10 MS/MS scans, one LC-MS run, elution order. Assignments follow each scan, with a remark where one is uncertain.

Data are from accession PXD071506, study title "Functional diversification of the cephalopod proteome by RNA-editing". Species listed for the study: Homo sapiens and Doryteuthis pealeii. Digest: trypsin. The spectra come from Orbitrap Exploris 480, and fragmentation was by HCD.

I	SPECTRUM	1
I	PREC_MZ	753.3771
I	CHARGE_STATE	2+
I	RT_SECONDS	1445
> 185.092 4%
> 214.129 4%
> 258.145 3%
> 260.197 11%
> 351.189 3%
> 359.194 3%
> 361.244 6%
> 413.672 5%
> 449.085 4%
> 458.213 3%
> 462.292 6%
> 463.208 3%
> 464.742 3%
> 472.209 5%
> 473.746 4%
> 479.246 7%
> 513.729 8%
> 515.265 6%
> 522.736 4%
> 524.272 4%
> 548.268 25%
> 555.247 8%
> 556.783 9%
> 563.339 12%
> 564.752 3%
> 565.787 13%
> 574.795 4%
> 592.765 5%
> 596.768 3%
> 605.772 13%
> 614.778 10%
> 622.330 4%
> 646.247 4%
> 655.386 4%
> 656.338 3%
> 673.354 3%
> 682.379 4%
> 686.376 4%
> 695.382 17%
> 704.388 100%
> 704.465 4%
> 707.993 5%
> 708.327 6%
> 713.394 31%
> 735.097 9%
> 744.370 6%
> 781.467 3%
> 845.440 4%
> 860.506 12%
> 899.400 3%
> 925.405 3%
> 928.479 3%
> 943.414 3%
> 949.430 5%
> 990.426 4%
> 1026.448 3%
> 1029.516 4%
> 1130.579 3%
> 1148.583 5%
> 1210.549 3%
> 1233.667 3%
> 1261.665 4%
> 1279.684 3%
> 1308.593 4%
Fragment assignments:
704.388: precursor-H3PO4^2
548.268: b5-H3PO4
860.506: y8
563.339: y5
260.197: y2
614.778: b11-H2O^2
513.729: b9-H2O^2
479.246: b4
462.292: y4
361.244: y3
744.370: precursor-H2O^2
472.209: b8^2
413.672: b7-H2O^2
1148.583: b11-H3PO4
574.795: b11-H3PO4^2
522.736: b9^2
214.129: b2
1261.665: b12-H3PO4
524.272: b10-H3PO4^2
845.440: b8-H3PO4
473.746: b9-H3PO4^2
646.247: b5
943.414: b8
1026.448: b9-H2O
463.208: b8-H2O^2
351.189: b3
925.405: b8-H2O
Rank 1: RGHQS[+79.9663]PTVTTTLK [high, 99%]
Mods: phosphorylation on S5
Calculated mass: 1504.7399 Da
Cleavages seen: 8 of 12

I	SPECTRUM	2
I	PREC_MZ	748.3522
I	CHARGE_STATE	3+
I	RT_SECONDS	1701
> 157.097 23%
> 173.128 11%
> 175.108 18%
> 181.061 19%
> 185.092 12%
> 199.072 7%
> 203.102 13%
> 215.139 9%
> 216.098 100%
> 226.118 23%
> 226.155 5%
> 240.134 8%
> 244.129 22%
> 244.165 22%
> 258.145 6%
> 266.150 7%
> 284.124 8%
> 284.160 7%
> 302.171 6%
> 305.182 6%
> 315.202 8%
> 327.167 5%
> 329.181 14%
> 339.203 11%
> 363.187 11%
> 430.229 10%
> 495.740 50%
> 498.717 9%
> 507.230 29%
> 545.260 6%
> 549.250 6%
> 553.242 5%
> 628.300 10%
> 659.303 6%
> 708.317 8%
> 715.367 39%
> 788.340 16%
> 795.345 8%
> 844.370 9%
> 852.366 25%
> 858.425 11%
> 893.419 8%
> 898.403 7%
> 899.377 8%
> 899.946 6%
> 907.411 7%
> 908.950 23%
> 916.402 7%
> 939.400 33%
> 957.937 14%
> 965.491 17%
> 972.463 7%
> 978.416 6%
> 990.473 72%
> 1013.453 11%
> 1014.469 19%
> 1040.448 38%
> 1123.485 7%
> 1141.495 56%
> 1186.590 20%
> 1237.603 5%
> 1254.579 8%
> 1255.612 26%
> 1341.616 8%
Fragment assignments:
216.098: b2
990.473: y9
495.740: y9^2
1255.612: y12-H3PO4
157.097: internal PS-CO
908.950: y18-H3PO4^2
1186.590: y11
1014.469: y19^2
965.491: y19-H3PO4^2
957.937: y18^2
329.181: b3
185.092: internal PS
363.187: y3
858.425: y17-H3PO4^2
430.229: b4
215.139: internal IT
893.419: y8
898.403: y17-H2O^2
907.411: y17^2
972.463: y9-H2O
284.160: internal VPS
199.072: b2-NH3
266.150: internal VPS-H2O
258.145: y2-H2O
549.250: y5
302.171: internal ITS
Rank 1: SQITSSSAKS[+79.9663]PVPSEKADSEK [fairly high, 85%]; else other [very low, 15%]
Mods: phosphorylation on S10
Calculated mass: 2242.0366 Da
Cleavages seen: 8 of 20

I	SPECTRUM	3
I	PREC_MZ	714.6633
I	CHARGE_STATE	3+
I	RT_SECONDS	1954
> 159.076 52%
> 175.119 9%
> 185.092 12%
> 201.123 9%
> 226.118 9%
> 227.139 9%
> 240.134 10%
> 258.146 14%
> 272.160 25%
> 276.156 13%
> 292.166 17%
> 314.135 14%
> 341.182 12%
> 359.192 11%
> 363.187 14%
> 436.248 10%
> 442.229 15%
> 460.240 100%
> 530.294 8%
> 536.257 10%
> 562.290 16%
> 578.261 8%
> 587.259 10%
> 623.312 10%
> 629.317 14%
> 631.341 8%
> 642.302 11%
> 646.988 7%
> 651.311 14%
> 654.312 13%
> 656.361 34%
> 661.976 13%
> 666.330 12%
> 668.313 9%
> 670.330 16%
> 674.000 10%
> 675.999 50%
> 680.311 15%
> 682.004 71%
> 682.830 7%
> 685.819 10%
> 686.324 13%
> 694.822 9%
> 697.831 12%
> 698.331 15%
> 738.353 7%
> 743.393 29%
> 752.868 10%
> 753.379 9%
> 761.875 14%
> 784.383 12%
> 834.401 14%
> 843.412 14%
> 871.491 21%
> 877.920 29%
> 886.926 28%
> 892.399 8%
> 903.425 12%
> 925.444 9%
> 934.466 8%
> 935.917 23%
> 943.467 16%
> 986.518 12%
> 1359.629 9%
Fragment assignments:
460.240: y4
682.004: precursor-H3PO4^3
159.076: b2
656.361: y6
743.393: y7
886.926: y16-H3PO4^2
272.160: b3
935.917: y16^2
871.491: y8
292.166: internal YK
943.467: y17-H3PO4^2
562.290: y10^2
698.331: y13-H3PO4^2 13C
442.229: y4-H2O
314.135: internal PSE
258.146: y2-H2O
363.187: y3
843.412: y15-H3PO4^2
651.311: b12-H3PO4^2
761.875: y14-H3PO4^2
276.156: y2
661.976: y17^3
654.312: y12-H3PO4^2
697.831: y13-H3PO4^2
986.518: y9
185.092: internal SP
341.182: b4-H2O
359.192: b4
436.248: y8^2
587.259: b11-H3PO4^2
201.123: internal LS
694.822: b13-H3PO4^2
892.399: y15^2
Rank 1: SALSYKSS[+79.9663]DHDKSPVPSEK [medium, 75%]; else SALSYKS[+79.9663]SDHDKSPVPSEK [very low, 25%]

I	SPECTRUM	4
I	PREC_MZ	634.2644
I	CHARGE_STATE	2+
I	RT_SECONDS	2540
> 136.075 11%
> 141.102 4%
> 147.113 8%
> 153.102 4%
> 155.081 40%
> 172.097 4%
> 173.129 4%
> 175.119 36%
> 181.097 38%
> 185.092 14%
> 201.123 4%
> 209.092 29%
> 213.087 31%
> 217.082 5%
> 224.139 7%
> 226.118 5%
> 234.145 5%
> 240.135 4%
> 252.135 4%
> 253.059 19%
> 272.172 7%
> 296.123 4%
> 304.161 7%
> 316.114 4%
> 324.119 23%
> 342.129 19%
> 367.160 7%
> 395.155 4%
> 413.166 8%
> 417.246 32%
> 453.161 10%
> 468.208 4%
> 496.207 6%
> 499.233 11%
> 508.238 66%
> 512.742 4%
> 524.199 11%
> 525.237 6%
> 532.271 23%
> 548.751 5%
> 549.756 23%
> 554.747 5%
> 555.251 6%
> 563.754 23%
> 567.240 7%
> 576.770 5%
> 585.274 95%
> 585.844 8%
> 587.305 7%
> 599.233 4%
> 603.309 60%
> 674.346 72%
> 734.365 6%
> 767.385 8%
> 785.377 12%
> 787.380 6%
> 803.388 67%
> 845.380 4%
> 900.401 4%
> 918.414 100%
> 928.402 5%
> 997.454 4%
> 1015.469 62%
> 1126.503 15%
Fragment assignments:
918.414: y8
585.274: precursor-H3PO4^2
674.346: y6
803.388: y7
508.238: y9^2
1015.469: y9
603.309: y5
155.081: b2-H3PO4
175.119: y1
417.246: y3
213.087: internal PD
549.756: y10-H3PO4^2
532.271: y4
324.119: internal PDE-H2O
342.129: internal PDE
253.059: b2
185.092: internal PD-CO
785.377: y7-H2O
499.233: y9-H2O^2
413.166: internal PDEA
567.240: b6-H3PO4
367.160: b4-H3PO4
304.161: y2
496.207: b5-H3PO4
599.233: internal PDEAAD
252.135: b3-H3PO4
900.401: y8-H2O
997.454: y9-H2O
316.114: internal DEA
Rank 1: AT[+79.9663]PDEAADLER [high, 99%]
Mods: phosphorylation on T2
Calculated mass: 1266.5129 Da
Cleavages seen: 9 of 10

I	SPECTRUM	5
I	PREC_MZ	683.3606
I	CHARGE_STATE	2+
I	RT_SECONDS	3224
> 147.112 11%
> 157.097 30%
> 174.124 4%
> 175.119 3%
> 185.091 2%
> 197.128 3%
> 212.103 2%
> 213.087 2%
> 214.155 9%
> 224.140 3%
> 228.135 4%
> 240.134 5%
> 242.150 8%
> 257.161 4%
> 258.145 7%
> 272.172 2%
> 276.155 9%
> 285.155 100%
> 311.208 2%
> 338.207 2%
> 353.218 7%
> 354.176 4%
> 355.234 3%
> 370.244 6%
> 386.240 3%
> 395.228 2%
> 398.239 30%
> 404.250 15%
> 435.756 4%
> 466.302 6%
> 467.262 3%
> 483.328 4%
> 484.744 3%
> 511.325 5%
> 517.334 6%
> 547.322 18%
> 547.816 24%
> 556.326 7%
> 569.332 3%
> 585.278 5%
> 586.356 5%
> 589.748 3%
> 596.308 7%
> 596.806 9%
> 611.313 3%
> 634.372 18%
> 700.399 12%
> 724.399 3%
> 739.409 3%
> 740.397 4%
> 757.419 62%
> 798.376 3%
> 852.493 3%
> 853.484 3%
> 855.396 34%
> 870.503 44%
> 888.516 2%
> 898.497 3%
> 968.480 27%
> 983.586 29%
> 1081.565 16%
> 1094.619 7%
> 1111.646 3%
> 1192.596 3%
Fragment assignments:
285.155: b3
757.419: y7-H3PO4
870.503: y8-H3PO4
855.396: y7
398.239: b4
157.097: b2
983.586: y9-H3PO4
968.480: y8
634.372: precursor-H3PO4^2
1081.565: y9
404.250: y3
700.399: y6-H3PO4
147.112: y1
214.155: internal QL-CO
596.806: y10-NH3^2
276.155: y2
242.150: internal QL
596.308: y10-H2O^2
258.145: y2-H2O
556.326: y10-H3PO4^2
517.334: y4
370.244: a4
586.356: y5-H3PO4
511.325: b5
483.328: a5
228.135: internal VQ
257.161: a3
435.756: y8-H3PO4^2
798.376: y6
386.240: y3-H2O
484.744: y8^2
1192.596: y10-NH3
1111.646: y10-H3PO4
355.234: internal QLL
Rank 1: GVQLLGNS[+79.9663]IKEK [high, 99%]
Mods: phosphorylation on S8
Calculated mass: 1364.7065 Da
Cleavages seen: 9 of 11

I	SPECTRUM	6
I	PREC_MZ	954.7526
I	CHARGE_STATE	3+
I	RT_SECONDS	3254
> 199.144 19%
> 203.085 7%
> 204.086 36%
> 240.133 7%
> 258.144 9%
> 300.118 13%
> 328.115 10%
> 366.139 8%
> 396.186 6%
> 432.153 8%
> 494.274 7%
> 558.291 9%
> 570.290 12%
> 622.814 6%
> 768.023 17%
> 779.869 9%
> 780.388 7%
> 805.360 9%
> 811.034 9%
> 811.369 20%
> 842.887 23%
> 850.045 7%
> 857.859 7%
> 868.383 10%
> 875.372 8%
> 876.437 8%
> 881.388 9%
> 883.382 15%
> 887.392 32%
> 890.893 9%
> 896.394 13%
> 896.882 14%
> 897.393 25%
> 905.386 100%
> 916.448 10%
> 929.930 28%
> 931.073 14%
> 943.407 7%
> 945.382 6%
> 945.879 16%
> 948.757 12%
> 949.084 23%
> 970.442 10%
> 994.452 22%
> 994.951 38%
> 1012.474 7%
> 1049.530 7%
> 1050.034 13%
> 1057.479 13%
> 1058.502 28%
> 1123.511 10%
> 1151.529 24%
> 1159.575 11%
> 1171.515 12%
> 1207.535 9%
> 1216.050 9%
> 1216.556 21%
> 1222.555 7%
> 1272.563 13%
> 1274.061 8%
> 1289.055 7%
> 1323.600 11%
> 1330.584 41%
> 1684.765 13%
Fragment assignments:
1330.584: y25^2
994.951: y18^2 13C
887.392: y25^3
1058.502: y19^2
929.930: y17^2
1151.529: y21^2
949.084: precursor-NH3^3
994.452: y18^2
1216.556: y22^2 13C
931.073: y26^3
948.757: precursor-H2O^3
868.383: y24^3
558.291: y10^2
779.869: y14^2
1207.535: y22-NH3^2
1216.050: y22^2
432.153: b5
203.085: b2
622.814: y11^2
Rank 1: AMGGDEGEKEGNENAEEEAAAIEEARR [fairly high, 90%]
Mods: none
Calculated mass: 2861.2370 Da
Cleavages seen: 11 of 26

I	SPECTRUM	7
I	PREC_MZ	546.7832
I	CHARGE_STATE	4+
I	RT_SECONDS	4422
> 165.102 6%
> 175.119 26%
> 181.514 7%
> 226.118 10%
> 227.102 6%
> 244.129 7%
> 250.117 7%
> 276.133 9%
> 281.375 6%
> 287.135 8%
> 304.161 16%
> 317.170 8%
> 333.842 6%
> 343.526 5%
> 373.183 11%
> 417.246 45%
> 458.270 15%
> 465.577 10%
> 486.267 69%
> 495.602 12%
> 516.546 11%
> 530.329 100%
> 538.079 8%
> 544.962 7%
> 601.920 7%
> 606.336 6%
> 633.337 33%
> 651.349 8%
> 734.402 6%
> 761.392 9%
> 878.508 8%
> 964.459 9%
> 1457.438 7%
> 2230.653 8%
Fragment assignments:
530.329: y4
486.267: b4
417.246: y3
633.337: b5
175.119: y1
304.161: y2
458.270: a4
373.183: b3
761.392: b6
276.133: internal FQ
287.135: y2-NH3
317.170: b5^2
244.129: internal DK
Rank 1: RDTLFQSDKVTS[+79.9663]PVLLER [medium, 70%]; else RDTLFQSDKVT[+79.9663]SPVLLER [very low, 10%]; else RDTLFQS[+79.9663]DKVTSPVLLER [very low, 5%]

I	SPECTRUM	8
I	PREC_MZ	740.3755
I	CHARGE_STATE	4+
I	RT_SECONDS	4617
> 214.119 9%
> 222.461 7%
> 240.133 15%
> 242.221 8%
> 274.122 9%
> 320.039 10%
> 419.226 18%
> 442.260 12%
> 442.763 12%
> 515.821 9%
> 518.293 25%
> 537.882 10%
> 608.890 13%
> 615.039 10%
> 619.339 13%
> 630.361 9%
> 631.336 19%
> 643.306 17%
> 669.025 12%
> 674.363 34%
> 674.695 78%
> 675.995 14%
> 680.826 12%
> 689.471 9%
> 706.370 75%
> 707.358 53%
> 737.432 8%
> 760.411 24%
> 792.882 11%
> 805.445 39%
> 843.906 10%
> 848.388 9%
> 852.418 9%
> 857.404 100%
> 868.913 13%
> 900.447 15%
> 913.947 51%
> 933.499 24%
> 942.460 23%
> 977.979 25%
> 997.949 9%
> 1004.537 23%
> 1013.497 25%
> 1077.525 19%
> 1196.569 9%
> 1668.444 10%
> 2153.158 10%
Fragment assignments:
857.404: b16^2
706.370: y7
913.947: b17^2
805.445: y8
977.979: b18^2
518.293: y5
1013.497: b10
933.499: y9
942.460: b9
1004.537: y10
1077.525: b20^2
419.226: y4
643.306: b6
675.995: b19^3
619.339: y6
792.882: b15^2
848.388: b16-H2O^2
214.119: internal VN
Rank 1: KAAENELADASDRVNELQAQVSTVGSQK [fairly high, 90%]
Mods: none
Calculated mass: 2957.4690 Da
Cleavages seen: 13 of 27

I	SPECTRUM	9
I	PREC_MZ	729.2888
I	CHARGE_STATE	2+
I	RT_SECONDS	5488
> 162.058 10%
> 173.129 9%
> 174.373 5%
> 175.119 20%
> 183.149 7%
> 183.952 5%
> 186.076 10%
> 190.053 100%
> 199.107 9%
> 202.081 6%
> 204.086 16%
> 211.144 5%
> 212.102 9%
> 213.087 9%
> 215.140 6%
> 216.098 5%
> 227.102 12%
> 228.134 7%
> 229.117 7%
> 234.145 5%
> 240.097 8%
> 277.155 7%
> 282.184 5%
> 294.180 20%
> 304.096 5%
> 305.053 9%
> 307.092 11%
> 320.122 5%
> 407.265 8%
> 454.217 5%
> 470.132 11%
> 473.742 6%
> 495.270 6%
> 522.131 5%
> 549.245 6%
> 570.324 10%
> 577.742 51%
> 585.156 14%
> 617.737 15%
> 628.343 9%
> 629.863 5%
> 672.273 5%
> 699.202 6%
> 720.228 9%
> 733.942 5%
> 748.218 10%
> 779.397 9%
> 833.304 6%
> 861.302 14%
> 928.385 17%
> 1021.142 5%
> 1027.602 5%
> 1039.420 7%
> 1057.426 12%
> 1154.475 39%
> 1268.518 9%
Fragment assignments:
190.053: b1
577.742: y8^2
1154.475: y8
294.180: y2
928.385: y6
585.156: internal PEY[+79.9663]D
861.302: internal PEY[+79.9663]DYL
227.102: internal PE
1057.426: y7
470.132: internal PEY[+79.9663]
570.324: y4
748.218: internal PEY[+79.9663]DY
162.058: a1
199.107: internal PE-CO
1268.518: y9
212.102: internal NP
240.097: b2-CH4SO
407.265: y3
1039.420: y7-H2O
277.155: y2-NH3
304.096: b2
Rank 1: [+42.0106]-M[+15.9949]NPEY[+79.9663]DYLFK [fairly high, 90%]; else [+42.0106]-M[+15.9949]NPEYDY[+79.9663]LFK [very low, 5%]
Mods: acetylation on the N-terminus, oxidation on M1 and phosphorylation on Y5
Calculated mass: 1456.5622 Da
Cleavages seen: 7 of 9

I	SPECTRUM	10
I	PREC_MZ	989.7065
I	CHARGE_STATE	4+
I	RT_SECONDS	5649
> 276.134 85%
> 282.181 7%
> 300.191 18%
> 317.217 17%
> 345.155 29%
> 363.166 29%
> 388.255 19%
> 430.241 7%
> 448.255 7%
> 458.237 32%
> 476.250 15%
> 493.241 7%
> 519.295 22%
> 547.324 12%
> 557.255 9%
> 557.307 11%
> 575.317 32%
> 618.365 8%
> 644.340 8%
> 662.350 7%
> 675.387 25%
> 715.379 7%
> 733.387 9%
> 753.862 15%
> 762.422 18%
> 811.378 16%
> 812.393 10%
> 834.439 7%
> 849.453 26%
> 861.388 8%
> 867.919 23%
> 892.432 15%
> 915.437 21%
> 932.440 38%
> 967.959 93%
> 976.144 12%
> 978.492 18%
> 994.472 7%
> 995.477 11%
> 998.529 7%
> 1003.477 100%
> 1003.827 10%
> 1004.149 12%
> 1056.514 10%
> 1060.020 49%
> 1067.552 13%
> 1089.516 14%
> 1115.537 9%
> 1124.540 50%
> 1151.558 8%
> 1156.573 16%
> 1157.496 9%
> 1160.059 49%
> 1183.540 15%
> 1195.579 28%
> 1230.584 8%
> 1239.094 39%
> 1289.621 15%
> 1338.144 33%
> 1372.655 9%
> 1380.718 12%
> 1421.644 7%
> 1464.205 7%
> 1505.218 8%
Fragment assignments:
1003.477: y19^2
967.959: y18^2
276.134: b2
1124.540: y21^2
1160.059: y22^2
1060.020: y20^2
1239.094: y24^2
932.440: y17^2
1338.144: y26^2
575.317: b5
458.237: b4-H2O
363.166: b3
345.155: b3-H2O
1195.579: y23^2
849.453: y9
675.387: y7
867.919: y16^2
519.295: y5
388.255: y4
300.191: y3-NH3
762.422: y8
978.492: y10
317.217: y3
811.378: y15^2
753.862: y14^2
892.432: y26^3
476.250: b4
1183.540: b11-H3PO4
1289.621: y25^2
1089.516: y11-NH3
547.324: a5
557.307: b5-H2O
1115.537: y21-H2O^2
557.255: internal PTSAAE
1372.655: y27-H3PO4^2
733.387: b7
644.340: b6-H2O
618.365: y6
1230.584: y24-NH3^2
1421.644: y27^2
662.350: b6
715.379: b7-H2O
994.472: y19-H2O^2
834.439: b8
448.255: a4
Rank 1: FQSLVSATS[+79.9663]LS[+79.9663]PTSAAEIAAELDRDEQESSGVMAAVK [fairly high, 90%]; else FQSLVSAT[+79.9663]SLS[+79.9663]PTSAAEIAAELDRDEQESSGVMAAVK [very low, 5%]
Mods: phosphorylation on S9 and phosphorylation on S11
Calculated mass: 3954.7847 Da
Cleavages seen: 29 of 36